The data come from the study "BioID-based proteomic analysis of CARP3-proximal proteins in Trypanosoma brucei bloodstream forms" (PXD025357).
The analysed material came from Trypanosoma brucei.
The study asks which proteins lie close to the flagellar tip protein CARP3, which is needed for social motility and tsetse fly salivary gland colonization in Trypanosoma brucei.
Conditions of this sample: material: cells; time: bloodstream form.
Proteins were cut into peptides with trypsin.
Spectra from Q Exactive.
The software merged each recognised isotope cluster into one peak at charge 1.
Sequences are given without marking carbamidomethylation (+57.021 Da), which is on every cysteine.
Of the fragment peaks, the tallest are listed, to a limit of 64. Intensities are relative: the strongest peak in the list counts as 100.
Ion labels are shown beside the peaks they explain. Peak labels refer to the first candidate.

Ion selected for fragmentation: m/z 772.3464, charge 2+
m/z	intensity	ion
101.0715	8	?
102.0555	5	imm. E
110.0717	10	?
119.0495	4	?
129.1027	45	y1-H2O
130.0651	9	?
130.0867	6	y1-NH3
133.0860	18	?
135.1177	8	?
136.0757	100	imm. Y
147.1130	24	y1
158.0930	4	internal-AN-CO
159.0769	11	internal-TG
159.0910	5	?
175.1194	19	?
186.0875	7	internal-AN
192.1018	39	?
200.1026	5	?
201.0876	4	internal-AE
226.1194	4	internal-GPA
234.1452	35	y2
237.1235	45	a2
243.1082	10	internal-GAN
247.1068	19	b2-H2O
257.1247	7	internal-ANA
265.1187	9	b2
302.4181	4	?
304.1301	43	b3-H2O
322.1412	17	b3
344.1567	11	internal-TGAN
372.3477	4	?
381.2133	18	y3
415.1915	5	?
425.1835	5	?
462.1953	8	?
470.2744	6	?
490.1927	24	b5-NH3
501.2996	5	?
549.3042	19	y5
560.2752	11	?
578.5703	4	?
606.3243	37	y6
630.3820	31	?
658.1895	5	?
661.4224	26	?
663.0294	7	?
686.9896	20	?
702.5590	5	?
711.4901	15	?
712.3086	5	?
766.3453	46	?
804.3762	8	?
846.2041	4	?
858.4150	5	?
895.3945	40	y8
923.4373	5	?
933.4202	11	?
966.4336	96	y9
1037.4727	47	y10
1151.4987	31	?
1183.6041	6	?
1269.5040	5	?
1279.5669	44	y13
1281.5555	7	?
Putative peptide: YTGANAAECGPAFSK
How sure: 99%
Monoisotopic mass: 1542.6773 Da
Explained intensity: 63%
Bonds covered: 10 of 14